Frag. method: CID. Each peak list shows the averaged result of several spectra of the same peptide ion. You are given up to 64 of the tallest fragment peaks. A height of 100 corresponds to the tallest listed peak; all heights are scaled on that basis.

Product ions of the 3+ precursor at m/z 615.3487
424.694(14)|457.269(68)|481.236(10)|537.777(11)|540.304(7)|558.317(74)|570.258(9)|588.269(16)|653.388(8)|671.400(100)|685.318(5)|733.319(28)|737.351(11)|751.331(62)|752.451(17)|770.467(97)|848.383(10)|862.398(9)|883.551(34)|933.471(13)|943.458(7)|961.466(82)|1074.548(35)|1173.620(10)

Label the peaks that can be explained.
| m/z | ion |
|---|---|
| 457.269 | y5 |
| 558.317 | y6 +T |
| 671.400 | y7 +L |
| 770.467 | y8 +V |
| 883.551 | y9 +I |
| 588.269 | b5 |
| 751.331 | b6 +Y |
| 848.383 | b7 +P |
| 424.694 | b7^2 |
| 961.466 | b8 +L |
| 481.236 | b8^2 |
| 1074.548 | b9 +I |
| 537.777 | b9^2 |
| 1173.620 | b10 +V |
| 540.304 | y6-H2O |
| 653.388 | y7-H2O |
| 752.451 | y8-H2O |
| 570.258 | b5-H2O |
| 733.319 | b6-H2O |
| 943.458 | b8-H2O |
| 933.471 | a8 |

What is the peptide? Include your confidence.
VYTHSYPLIVLTPGGVK (99%)

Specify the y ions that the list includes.
y5, y6, y7, y8 and y9.

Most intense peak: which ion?
You are looking at y7 at m/z 671.400, which corresponds to the last 7 residues (LTPGGVK), charge 1+.